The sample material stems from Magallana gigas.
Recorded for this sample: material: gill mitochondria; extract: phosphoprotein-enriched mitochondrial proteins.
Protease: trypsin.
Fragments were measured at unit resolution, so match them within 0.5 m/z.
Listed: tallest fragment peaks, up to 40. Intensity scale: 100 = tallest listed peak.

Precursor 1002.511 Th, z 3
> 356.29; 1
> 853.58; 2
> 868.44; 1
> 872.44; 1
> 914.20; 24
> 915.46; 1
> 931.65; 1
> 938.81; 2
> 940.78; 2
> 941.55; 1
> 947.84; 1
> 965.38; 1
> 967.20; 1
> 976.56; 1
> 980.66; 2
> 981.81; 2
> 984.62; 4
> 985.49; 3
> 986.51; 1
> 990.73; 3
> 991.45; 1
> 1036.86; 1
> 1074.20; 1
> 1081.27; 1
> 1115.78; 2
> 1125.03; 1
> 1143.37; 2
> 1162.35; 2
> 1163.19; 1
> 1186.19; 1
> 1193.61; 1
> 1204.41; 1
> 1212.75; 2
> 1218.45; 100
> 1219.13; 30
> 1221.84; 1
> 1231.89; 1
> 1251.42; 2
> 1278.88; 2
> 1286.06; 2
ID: ASYELYADVLLVTSAMTNSLQTVVSSSR
Estimated probability: 0.60
Observed mass: 3004.511 Da
Fragment assignments: 984.62 is a9